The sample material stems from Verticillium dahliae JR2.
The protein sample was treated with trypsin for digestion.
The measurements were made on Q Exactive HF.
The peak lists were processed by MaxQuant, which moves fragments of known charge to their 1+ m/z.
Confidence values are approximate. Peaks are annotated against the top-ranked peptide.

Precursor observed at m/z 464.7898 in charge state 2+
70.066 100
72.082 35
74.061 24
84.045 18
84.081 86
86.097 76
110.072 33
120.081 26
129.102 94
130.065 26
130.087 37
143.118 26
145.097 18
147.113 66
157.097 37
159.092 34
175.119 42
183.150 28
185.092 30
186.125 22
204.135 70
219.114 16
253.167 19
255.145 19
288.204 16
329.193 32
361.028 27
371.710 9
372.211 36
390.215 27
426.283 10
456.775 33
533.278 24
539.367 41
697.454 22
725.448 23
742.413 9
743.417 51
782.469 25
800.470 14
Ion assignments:
y1 +K 147.113
y2 +G 204.135
y3 +W 390.215
b3 +(cam)-IRV 426.283
b4 +I 539.367
b5 +W 725.448
b6 +G 782.469
y1-H2O 129.102
y1-NH3 130.087
y2-H2O 186.125
a1 143.118
a5 697.454
V immonium 72.082
K-NH3 immonium 84.081
L/I immonium 86.097
W immonium 159.092
Best match: (cam)-IRVIWGK 30%
Observed mass: 927.565 Da